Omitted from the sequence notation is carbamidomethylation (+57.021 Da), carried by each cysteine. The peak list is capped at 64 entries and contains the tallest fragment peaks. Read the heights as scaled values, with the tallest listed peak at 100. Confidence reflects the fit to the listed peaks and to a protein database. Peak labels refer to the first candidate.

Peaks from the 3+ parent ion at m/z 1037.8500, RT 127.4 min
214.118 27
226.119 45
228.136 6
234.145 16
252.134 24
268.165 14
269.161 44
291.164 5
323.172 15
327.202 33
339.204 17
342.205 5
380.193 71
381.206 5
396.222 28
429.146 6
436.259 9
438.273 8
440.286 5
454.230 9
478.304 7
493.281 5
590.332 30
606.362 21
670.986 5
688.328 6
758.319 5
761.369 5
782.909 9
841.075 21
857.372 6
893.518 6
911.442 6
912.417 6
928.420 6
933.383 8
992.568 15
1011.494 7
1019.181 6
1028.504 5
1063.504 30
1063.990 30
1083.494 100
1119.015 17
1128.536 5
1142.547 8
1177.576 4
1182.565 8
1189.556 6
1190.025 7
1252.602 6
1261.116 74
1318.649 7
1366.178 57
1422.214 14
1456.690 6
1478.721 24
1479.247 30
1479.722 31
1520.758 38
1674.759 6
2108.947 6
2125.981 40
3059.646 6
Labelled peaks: y2 at 234.145 | y3 at 381.206 | y6 at 688.328 | y14 at 1674.759 | y19 at 2125.981 | y19 2+ at 1063.504 | y23 2+ at 1261.116 | y25 2+ at 1366.178 | y27 2+ at 1478.721 | b3 at 252.134 | b4 at 380.193 | b6 at 590.332 | y19-NH3 at 2108.947 | y20-NH3 2+ at 1119.015 | y23-NH3 2+ at 1252.602 | internal PAV at 268.165 | internal PPQ at 323.172 | internal QPL at 339.204 | internal PAVQ at 396.222 | internal PQPL at 436.259 | internal PLPAV at 478.304 | internal PAVQP at 493.281 | internal PLPAVQ at 606.362
Hits: {"GPPQPLPAVQPSGPINMEETRPEGSYFSK at M+1": 0.90}
PTMs: none; Molecular formula: C138H212N36O44S; Backbone bonds with an ion: 9 of 28; Source protein: PALM2-AKAP2 fusion protein (PALM2AKAP2, Q9Y2D5); Protein positions: 886-914; Protein's organism: Homo sapiens; Measured neutral mass: 3110.528 Da (M+1 peak); Residues the ladder does not order: G1-P2, P5-L6, P7-Q10, P11-I15, N16-E23, G24-Y26, S28-K29

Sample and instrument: This one is from Homo sapiens. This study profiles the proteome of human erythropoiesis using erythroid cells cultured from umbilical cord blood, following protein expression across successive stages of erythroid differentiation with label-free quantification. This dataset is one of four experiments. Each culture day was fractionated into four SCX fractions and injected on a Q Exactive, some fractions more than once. Recorded for this sample: material: erythroid cells differentiated from umbilical cord blood; fraction: SCX fraction 4; method: label-free, Q Exactive. The digesting enzyme was trypsin. The technique used to fragment the peptides was HCD.